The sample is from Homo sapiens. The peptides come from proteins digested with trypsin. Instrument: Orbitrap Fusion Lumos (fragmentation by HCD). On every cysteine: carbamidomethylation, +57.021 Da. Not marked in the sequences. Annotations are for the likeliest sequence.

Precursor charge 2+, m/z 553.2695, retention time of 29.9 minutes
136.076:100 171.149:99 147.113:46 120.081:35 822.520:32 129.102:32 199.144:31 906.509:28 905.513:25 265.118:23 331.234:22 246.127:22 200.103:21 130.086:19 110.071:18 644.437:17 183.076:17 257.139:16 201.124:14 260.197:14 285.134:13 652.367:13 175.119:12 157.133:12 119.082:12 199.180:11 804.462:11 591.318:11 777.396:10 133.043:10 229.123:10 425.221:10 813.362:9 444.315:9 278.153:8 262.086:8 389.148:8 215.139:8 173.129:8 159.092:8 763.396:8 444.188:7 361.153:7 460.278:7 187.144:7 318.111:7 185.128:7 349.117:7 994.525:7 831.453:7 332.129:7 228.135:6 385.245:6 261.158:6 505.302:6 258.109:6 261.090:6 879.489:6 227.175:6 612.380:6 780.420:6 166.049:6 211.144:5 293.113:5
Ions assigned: 147.11 [y1] | 260.20 [y2] | 331.23 [y3] | 460.28 [y4] | 591.32 [y5] | 777.40 [y6] | 200.10 [b2] | 129.10 [y1-H2O] | 130.09 [y1-NH3] | 183.08 [b2-NH3] | 159.09 [W immonium]
Best hit: AQEWMEALK [99%]
Molecular formula: C49H76N12O15S
Monoisotopic mass: 1104.5274 Da
Error: -2.7 ppm
Backbone bonds with an ion: 7 of 8
Organism: Homo sapiens
Order taken from the database: A1-Q2
Probable co-eluting peptide: VVTCSLLALK (2+), giving 199.14 [b2] | 444.32 [y4] | 644.44 [y6] | 804.46 [y7] | 905.51 [y8]